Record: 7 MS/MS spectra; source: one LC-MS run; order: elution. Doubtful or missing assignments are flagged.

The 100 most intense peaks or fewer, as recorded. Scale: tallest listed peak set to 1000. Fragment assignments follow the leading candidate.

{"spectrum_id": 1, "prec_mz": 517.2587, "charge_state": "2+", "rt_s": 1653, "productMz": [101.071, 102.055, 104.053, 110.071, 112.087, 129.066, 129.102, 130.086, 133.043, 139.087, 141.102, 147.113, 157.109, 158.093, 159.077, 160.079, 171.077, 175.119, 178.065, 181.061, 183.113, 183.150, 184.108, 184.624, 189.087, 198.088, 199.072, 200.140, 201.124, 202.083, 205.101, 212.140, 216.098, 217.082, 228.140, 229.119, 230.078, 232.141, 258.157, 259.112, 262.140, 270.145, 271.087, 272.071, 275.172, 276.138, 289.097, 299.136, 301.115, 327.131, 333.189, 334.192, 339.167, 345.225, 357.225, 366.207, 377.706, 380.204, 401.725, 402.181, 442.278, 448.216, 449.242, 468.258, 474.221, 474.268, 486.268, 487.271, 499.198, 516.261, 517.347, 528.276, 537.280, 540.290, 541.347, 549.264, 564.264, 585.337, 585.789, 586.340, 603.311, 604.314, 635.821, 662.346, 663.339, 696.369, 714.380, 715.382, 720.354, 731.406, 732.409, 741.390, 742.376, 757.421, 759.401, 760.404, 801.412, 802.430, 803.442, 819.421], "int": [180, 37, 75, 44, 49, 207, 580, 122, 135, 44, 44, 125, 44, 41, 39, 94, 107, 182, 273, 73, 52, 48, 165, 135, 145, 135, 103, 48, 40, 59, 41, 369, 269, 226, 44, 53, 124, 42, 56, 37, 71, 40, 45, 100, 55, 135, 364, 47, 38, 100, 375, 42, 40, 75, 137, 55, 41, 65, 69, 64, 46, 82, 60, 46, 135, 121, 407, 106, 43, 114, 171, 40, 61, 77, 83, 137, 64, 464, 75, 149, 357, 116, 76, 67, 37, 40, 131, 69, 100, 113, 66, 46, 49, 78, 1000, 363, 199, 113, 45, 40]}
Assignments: 175.12 (y1 +R); 232.14 (y2 +G); 345.23 (y3 +L); 474.27 (y4 +E); 603.31 (y5 +E); 731.41 (y6 +K); 366.21 (y6^2); 401.73 (y7^2 +A); 230.08 (b2 +ND); 301.12 (b3 +A); 157.11 (y1-H2O); 158.09 (y1-NH3); 714.38 (y6-NH3); 202.08 (a2); 516.26 (p^2); 102.06 (imm. E); 112.09 (imm. R-NH3); 604.31 (y5 M+1); 715.38 (y6-NH3 M+1); 732.41 (y6 M+1)
Interpretation: NDAKEELGR picked at isotope +2 (confidence 90%)
Share of listed intensity explained: 16%
Residues whose order the peaks leave open: N1-D2

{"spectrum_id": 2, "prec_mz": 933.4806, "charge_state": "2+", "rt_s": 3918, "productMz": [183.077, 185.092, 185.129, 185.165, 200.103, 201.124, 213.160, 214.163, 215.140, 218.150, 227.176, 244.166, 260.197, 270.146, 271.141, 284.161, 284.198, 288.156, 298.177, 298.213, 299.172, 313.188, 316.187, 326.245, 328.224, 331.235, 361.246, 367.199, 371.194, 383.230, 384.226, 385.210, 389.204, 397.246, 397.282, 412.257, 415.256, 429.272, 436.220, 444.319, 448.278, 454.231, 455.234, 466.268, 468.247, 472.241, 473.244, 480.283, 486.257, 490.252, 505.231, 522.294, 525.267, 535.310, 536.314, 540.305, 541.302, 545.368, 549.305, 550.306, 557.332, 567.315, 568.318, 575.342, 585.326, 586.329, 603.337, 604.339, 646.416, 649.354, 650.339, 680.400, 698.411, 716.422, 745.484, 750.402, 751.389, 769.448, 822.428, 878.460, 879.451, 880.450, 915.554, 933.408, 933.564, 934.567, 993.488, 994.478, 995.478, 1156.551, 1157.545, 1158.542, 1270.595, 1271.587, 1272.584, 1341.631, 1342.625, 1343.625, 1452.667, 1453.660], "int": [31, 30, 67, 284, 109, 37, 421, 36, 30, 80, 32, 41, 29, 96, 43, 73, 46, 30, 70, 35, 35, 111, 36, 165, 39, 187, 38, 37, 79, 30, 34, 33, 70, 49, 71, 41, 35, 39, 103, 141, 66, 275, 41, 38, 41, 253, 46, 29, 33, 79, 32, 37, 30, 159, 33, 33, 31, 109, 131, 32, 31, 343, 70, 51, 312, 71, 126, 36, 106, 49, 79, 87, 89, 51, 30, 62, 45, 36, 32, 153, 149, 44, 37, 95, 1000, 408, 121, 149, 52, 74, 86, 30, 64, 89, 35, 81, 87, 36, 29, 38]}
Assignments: 260.20 (y2 +IK); 361.25 (y3 +T); 448.28 (y4 +S); 535.31 (y5 +S); 649.35 (y6 +N); 750.40 (y7 +T); 878.46 (y9 +GA); 993.49 (y10 +N[Deamidated]); 1156.55 (y11 +Y); 1270.60 (y12 +N); 1341.63 (y13 +A); 213.16 (b2 +VI); 326.25 (b3 +I); 397.28 (b4 +A); 1452.67 (y14-NH3); 185.17 (a2); 271.14 (internal AQA); 298.21 (internal IIA); 313.19 (internal IAQ); 384.23 (internal IAQA); 389.20 (internal SSTI); 214.16 (b2 M+1); 536.31 (y5 M+1); 1157.55 (y11 M+1); 1158.54 (y11 M+2); 1342.63 (y13 M+1); 1343.63 (y13 M+2); 1453.66 (y14-NH3 M+1)
Interpretation: VIIAQANYN[Deamidated]GATNSSTIK (confidence 55%); else VIIAQANYNGATN[Deamidated]SSTIK (confidence 40%)
These differ only in where the modification sits.

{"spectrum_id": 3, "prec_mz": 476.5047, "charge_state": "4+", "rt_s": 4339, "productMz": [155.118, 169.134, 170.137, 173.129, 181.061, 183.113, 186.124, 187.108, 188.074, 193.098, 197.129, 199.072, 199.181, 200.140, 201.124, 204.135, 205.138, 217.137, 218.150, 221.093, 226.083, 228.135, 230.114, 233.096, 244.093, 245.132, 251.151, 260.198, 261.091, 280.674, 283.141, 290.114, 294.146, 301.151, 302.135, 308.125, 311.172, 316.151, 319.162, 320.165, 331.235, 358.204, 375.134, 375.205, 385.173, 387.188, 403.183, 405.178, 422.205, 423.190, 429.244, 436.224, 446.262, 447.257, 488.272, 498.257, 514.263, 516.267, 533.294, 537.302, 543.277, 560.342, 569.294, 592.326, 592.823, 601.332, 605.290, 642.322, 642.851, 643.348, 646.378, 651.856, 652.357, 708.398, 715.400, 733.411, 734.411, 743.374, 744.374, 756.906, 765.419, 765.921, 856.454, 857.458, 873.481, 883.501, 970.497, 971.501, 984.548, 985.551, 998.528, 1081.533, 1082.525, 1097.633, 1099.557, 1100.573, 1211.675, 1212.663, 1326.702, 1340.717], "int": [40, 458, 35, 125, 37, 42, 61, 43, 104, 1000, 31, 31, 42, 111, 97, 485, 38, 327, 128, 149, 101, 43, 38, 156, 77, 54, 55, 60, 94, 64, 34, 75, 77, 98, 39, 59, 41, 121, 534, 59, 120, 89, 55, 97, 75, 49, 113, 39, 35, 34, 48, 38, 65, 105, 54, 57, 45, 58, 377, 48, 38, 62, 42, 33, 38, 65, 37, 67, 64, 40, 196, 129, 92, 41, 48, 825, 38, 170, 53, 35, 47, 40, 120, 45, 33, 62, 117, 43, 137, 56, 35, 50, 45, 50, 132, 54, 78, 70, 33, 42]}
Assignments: 204.14 (y2 +GK); 319.16 (y3 +N[Deamidated]); 447.26 (y4 +K); 560.34 (y5 +I); 280.67 (y5^2); 537.30 (y9^2); 601.33 (y10^2 +Q); 651.86 (y11^2 +T); 708.40 (y12^2 +L); 765.42 (y13^2 +N); 245.13 (b2 +IM); 186.12 (y2-H2O); 187.11 (y2-NH3); 301.15 (y3-H2O); 302.14 (y3-NH3); 429.24 (y4-H2O); 592.33 (y10-H2O^2); 592.82 (y10-NH3^2); 642.85 (y11-H2O^2); 756.91 (y13-NH3^2); 217.14 (a2); 375.13 (internal MEN); 514.26 (internal IRED); 205.14 (y2 M+1); 320.17 (y3 M+1); 643.35 (y11-H2O^2 M+1); 652.36 (y11^2 M+1); 765.92 (y13^2 M+1)
Interpretation: IMENLTQIREDIKN[Deamidated]GK (confidence 99%)
Share of listed intensity explained: 27%
Residues whose order the peaks leave open: I1-M2, I8-D11, G15-K16

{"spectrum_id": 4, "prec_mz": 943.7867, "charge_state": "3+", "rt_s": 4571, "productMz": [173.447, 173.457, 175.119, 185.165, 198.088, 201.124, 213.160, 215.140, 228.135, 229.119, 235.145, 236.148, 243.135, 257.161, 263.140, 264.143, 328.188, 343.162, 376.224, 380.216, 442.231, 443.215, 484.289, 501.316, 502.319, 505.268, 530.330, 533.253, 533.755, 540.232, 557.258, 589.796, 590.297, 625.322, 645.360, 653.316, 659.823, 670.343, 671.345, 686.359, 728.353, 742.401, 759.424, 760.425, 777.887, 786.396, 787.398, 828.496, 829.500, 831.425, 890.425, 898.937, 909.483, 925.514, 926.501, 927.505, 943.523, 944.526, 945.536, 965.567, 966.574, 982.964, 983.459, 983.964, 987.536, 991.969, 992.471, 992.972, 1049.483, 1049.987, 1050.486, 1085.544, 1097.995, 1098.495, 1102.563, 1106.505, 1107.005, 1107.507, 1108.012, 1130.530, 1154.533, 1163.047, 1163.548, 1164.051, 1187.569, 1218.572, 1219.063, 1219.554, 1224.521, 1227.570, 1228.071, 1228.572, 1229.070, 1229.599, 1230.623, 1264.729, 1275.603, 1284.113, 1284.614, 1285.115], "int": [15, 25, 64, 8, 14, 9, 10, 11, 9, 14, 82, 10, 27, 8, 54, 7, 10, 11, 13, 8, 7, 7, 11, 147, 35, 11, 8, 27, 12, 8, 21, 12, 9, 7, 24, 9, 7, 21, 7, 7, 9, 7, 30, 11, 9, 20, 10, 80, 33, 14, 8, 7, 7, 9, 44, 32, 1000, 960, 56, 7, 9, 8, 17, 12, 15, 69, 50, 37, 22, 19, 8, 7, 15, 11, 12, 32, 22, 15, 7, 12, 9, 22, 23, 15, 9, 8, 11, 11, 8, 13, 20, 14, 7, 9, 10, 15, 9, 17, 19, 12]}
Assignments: 175.12 (y1 +R); 759.42 (y6); 380.22 (y6^2); 987.54 (y8 +ID); 1102.56 (y9 +D); 659.82 (y11^2 +TD); 728.35 (y12^2 +H); 777.89 (y13^2 +V); 898.94 (y15^2 +QN); 991.97 (y17^2 +GE); 1049.48 (y18^2 +N[Deamidated]); 1106.51 (y19^2 +N); 1163.05 (y20^2 +L); 1227.57 (y21^2 +E); 1284.11 (y22^2 +I); 263.14 (b2 +YV); 376.22 (b3 +I); 505.27 (b4 +E); 742.40 (y6-NH3); 1085.54 (y9-NH3); 890.43 (y15-NH3^2); 982.96 (y17-H2O^2); 983.46 (y17-NH3^2); 1098.00 (y19-NH3^2); 1154.53 (y20-NH3^2); 1218.57 (y21-H2O^2); 235.15 (a2); 185.17 (internal VI-CO); 201.12 (internal LS); 213.16 (internal VI); 215.14 (internal IE-CO); 228.14 (internal LN); 229.12 (internal DI); 243.14 (internal IE); 343.16 (internal LNN[Deamidated]); 236.15 (a2 M+1); 264.14 (b2 M+1); 760.43 (y6 M+1); 983.96 (y17-NH3^2 M+1); 992.47 (y17^2 M+1); 992.97 (y17^2 M+2); 1049.99 (y18^2 M+1); 1050.49 (y18^2 M+2); 1098.50 (y19-NH3^2 M+1); 1107.01 (y19^2 M+1); 1107.51 (y19^2 M+2); 1108.01 (y19^2 M+3); 1163.55 (y20^2 M+1); 1164.05 (y20^2 M+2); 1219.06 (y21-H2O^2 M+1); 1219.55 (y21-H2O^2 M+2); 1228.07 (y21^2 M+1); 1228.57 (y21^2 M+2); 1229.07 (y21^2 M+3); 1284.61 (y22^2 M+1); 1285.12 (y22^2 M+2)
Interpretation: YVIELNN[Deamidated]GEQNVHTDDIDNLSNRR (confidence 99%)
Share of listed intensity explained: 27%
Residues whose order the peaks leave open: Y1-V2, G8-E9, Q10-N11, T14-D15, I17-D18, N19-R23

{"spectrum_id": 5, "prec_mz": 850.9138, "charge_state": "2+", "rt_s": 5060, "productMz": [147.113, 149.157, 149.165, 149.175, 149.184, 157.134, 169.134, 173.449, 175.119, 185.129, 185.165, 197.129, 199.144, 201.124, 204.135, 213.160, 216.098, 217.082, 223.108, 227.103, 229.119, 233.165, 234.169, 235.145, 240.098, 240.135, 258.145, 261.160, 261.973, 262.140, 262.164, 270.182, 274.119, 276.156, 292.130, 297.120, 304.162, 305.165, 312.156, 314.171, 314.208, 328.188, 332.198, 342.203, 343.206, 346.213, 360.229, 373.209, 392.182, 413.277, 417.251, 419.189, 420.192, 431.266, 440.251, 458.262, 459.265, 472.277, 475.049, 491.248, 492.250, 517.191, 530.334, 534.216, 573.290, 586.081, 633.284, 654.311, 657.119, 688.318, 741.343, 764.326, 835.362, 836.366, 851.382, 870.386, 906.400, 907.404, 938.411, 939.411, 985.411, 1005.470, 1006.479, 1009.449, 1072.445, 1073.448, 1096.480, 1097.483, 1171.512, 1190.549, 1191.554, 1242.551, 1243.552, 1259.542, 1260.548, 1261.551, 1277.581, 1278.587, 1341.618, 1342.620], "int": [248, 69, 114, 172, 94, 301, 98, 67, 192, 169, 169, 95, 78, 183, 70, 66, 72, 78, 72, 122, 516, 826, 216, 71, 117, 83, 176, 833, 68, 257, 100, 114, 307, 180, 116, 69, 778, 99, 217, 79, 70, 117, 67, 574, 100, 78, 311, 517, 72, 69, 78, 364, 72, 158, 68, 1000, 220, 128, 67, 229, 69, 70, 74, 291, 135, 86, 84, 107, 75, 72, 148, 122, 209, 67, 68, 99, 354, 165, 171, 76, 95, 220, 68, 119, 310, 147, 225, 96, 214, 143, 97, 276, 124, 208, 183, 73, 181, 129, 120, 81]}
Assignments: 147.11 (y1 +K); 262.14 (y2 +D); 458.26 (y4 +PV); 573.29 (y5 +D); 688.32 (y6 +D); 938.41 (y8 +SY); 1009.45 (y9 +A); 1096.48 (y10 +S); 1259.54 (y11 +Y); 229.12 (b2 +LD); 342.20 (b3 +L); 1242.55 (b11); 440.25 (y4-H2O); 201.12 (a2); 314.21 (a3); 312.16 (internal DPV); 328.19 (internal DLV); 491.25 (internal DLVY); 343.21 (b3 M+1); 459.27 (y4 M+1); 492.25 (internal DLVY M+1); 939.41 (y8 M+1); 1097.48 (y10 M+1); 1243.55 (b11 M+1); 1260.55 (y11 M+1); 1261.55 (y11 M+2)
Interpretation: LDLVYSASYDDPVDK picked at isotope +1 (confidence 99%)
Share of listed intensity explained: 32%
Residues whose order the peaks leave open: L1-D2, S8-Y9, P12-V13

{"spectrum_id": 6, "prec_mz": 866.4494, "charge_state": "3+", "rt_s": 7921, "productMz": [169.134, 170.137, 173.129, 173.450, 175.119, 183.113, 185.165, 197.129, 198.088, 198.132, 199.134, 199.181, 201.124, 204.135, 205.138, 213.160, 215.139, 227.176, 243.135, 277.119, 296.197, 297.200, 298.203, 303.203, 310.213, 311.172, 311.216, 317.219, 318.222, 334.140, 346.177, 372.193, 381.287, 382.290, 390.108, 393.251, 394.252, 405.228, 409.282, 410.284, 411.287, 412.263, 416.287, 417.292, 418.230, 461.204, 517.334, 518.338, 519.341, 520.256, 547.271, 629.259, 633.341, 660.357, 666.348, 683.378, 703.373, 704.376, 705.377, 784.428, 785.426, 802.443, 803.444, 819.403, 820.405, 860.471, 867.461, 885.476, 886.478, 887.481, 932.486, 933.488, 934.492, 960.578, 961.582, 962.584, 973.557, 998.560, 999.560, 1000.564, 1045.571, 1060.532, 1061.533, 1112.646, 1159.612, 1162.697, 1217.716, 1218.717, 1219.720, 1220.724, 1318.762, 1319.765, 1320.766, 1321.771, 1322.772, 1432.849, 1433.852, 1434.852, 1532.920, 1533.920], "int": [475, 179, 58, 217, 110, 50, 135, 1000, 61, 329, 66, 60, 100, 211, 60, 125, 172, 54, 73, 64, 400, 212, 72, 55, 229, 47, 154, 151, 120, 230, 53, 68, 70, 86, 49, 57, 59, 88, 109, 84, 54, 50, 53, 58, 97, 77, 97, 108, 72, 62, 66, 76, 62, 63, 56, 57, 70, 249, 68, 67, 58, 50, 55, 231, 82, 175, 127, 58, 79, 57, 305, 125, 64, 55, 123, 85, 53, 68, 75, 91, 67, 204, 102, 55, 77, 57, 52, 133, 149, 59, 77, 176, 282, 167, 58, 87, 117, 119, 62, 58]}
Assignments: 175.12 (y1 +R); 405.23 (y3 +MV); 520.26 (y4 +D); 633.34 (y5 +I); 704.38 (y6 +A); 819.40 (y7 +D); 932.49 (y8 +L); 1045.57 (y9 +L); 1159.61 (y10 +N); 243.14 (b2 +EL); 215.14 (a2); 705.38 (y6 M+1); 820.41 (y7 M+1); 933.49 (y8 M+1); 934.49 (y8 M+2)
Interpretation: ELAEKYEVITFNNLLDAIDMVR picked at isotope +1 (confidence 98%)
Share of listed intensity explained: 16%
Residues whose order the peaks leave open: E1-L2, A3-N12, M20-V21

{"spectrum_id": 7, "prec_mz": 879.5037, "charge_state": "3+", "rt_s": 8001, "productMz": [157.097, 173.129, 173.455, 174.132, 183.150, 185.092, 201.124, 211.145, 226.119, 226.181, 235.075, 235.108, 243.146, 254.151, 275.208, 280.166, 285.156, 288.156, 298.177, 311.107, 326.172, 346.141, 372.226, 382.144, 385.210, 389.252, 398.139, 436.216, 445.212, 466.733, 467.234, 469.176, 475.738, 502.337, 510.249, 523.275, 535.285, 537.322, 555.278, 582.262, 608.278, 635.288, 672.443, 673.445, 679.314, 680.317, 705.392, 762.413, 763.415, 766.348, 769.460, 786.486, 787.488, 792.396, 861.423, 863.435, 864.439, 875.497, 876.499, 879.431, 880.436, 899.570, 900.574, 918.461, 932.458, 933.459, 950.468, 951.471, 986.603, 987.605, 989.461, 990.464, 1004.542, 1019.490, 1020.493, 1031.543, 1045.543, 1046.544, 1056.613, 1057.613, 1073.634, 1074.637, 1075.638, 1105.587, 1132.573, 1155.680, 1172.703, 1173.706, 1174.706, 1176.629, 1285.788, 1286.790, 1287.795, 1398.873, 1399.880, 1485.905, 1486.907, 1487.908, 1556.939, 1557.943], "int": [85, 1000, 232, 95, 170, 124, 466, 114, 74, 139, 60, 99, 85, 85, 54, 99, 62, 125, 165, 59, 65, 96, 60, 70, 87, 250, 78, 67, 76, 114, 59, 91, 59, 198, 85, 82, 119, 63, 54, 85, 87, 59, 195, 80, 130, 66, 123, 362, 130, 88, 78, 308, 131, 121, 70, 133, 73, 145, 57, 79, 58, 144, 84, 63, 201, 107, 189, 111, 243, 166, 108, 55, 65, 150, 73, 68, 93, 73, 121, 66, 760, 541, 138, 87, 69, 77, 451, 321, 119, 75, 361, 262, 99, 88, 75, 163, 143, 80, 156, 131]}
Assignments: 275.21 (y2 +KK); 389.25 (y3 +N); 502.34 (y4 +I); 672.44 (y6 +GL); 786.49 (y7 +N); 899.57 (y8 +L); 986.60 (y9 +S); 1073.63 (y10 +S); 537.32 (y10^2); 1172.70 (y11 +V); 1285.79 (y12 +L); 1398.87 (y13 +I); 1485.91 (y14 +S); 1556.94 (y15 +A); 201.12 (b2 +SI); 288.16 (b3 +S); 385.21 (b4 +P); 372.23 (y3-NH3); 769.46 (y7-NH3); 1056.61 (y10-NH3); 1155.68 (y11-NH3); 1132.57 (b11-H2O); 173.13 (a2); 157.10 (internal SP-CO); 183.15 (internal PL-CO); 185.09 (internal SP); 211.15 (internal PL); 235.08 (internal SM[Oxidation]); 235.11 (internal YA); 243.15 (internal NK); 280.17 (internal ISP-H2O); 285.16 (internal LNG); 298.18 (internal ISP); 311.11 (internal M[Oxidation]Y); 382.14 (internal M[Oxidation]YA); 398.14 (internal SM[Oxidation]Y); 445.21 (internal PLSM[Oxidation]); 469.18 (internal SM[Oxidation]YA); 608.28 (internal PLSM[Oxidation]Y); 679.31 (internal PLSM[Oxidation]YA); 174.13 (a2 M+1); 673.45 (y6 M+1); 680.32 (internal PLSM[Oxidation]YA M+1); 787.49 (y7 M+1); 900.57 (y8 M+1); 987.61 (y9 M+1); 1057.61 (y10-NH3 M+1); 1074.64 (y10 M+1); 1075.64 (y10 M+2); 1173.71 (y11 M+1); 1174.71 (y11 M+2); 1286.79 (y12 M+1); 1287.80 (y12 M+2); 1399.88 (y13 M+1); 1486.91 (y14 M+1); 1487.91 (y14 M+2); 1557.94 (y15 M+1)
Interpretation: SISPLSM[Oxidation]YALASILVSSLNGLINKK picked at isotope +1 (confidence 90%)
Share of listed intensity explained: 69%
Residues whose order the peaks leave open: S1-I2, L5-L10, G20-L21

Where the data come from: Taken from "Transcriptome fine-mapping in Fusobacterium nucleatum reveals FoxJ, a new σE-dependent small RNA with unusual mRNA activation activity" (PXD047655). The sample was prepared from Fusobacterium nucleatum subsp. nucleatum ATCC 23726. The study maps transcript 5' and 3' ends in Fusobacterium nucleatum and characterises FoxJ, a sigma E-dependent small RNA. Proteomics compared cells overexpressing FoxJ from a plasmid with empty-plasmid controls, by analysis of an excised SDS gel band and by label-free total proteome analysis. Experimental condition: strain: ATCC 23726; material: cells; genome: NZ_CP028109.1. The protease used was trypsin. Precursors were fragmented using HCD; instrument: Orbitrap Fusion.